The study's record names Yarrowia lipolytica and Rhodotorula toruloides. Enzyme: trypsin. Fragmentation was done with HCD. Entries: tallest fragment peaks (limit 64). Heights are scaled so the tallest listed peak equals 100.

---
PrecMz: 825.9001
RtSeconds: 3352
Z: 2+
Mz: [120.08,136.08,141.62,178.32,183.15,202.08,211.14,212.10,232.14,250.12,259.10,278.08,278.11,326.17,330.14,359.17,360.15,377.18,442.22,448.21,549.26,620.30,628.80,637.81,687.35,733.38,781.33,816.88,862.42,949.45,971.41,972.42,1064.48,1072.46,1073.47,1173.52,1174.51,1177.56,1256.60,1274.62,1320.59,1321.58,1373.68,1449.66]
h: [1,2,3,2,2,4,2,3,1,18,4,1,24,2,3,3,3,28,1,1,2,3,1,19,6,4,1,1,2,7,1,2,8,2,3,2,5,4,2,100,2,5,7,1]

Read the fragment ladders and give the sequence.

In neutral form, the 2+ precursor at m/z 825.9001 has a mass of 1649.786 Da.

y ladder (C-terminus first), start = water + proton (19.018):
y2 232.14: +213.12 = a gap that may be G + R, or N + V (this step gives no order)
y4 448.21: +216.07 = a gap that may be D + T, or E + S (this step gives no order)
y5 549.26: +101.05 = T
y6 620.30: +71.04 = A
y7 733.38: +113.08 = L/I
y8 862.42: +129.04 = E
y9 949.45: +87.03 = S
y10 1064.48: +115.03 = D
y11 1177.56: +113.08 = L/I
y12 1274.62: +97.06 = P
y13 1373.68: +99.06 = V
Spacing between the final y ion and MH+: 277.11 = a gap that may be N + Y (this step gives no order)

Start at 1.007 (a proton) and follow the b series from the N-terminus:
b2 278.11: +277.10 = a gap that may be N + Y (this step gives no order)
b3 377.18: +99.07 = V

Putting the steps together: (277.10 Da)VPLDSELAT(216.07 Da)(213.12 Da). This is not a full sequence. L stands for leucine or isoleucine, which have the same mass.

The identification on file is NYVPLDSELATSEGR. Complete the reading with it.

- NY: calculated 277.106, observed 277.10
- SE: calculated 216.075, observed 216.07
- GR: calculated 213.123, observed 213.12
Whole peptide: calculated 1649.790 Da, measured 1649.786.

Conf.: 99%
Assigned peaks: 232.14: y2 | 448.21: y4 | 549.26: y5 | 620.30: y6 | 733.38: y7 | 862.42: y8 | 949.45: y9 | 1064.48: y10 | 1177.56: y11 | 1274.62: y12 | 637.81: y12(2+) | 1373.68: y13 | 687.35: y13(2+) | 278.11: b2 | 377.18: b3 | 1256.60: y12-18 | 628.80: y12-18(2+) | 359.17: b3-18 | 360.15: b3-17 | 250.12: a2 | 183.15: internal PL-28 | 211.14: internal PL | 326.17: internal PLD | 136.08: imm(Y)